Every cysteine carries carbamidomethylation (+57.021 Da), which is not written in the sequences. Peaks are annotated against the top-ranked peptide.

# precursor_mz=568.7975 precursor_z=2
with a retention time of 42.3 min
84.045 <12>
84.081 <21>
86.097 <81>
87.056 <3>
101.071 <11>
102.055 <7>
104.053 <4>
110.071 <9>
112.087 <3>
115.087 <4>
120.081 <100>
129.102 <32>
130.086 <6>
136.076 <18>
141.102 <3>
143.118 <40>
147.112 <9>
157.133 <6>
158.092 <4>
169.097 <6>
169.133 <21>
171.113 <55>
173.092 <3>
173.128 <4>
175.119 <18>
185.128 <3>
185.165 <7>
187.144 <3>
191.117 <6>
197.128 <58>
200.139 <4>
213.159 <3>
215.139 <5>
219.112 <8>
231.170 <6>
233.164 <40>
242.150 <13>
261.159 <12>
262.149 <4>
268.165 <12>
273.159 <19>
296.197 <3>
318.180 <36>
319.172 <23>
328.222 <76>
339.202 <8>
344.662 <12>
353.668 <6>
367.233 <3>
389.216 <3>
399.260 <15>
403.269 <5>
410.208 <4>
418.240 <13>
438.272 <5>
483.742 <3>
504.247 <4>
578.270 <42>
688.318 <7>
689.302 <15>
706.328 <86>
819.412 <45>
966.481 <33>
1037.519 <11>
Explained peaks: 175.119 [y_1], 262.149 [y_2], 319.172 [y_3], 418.240 [y_4], 578.270 [y_5], 706.328 [y_6], 353.668 [y_6^2], 819.412 [y_7], 410.208 [y_7^2], 966.481 [y_8], 483.742 [y_8^2], 1037.519 [y_9], 171.113 [b_2], 318.180 [b_3], 158.092 [y_1-17], 688.318 [y_6-18], 689.302 [y_6-17], 344.662 [y_6-18^2], 143.118 [a_2], 191.117 [int. AF-28], 219.112 [int. AF], 233.164 [int. FI-28], 242.150 [int. IQ], 261.159 [int. FI], 389.216 [int. FIQ], 84.045 [Imm-Q-17], 86.097 [Imm-L/I], 101.071 [Imm-Q], 112.087 [Imm-R-17], 120.081 [Imm-F]
Call: VAFIQCVGSR
Assignment confidence: 99%
Mass error: -0.3 ppm
Bond coverage: 9 of 9
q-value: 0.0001
Neutral mass: 1135.580 Da
Residues the ladder does not order: none

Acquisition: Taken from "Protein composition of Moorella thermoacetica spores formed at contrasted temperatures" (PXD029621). The sample originates from Moorella thermoacetica ATCC 39073. Recorded for this sample: strain: ATCC 39073; material: spores; treatment: sporulation at 55 °C; medium: meat liver agar; extract: total spore protein extract. Proteins were subjected to digestion with trypsin. Recorded with HCD fragmentation (instrument: Exactive Plus).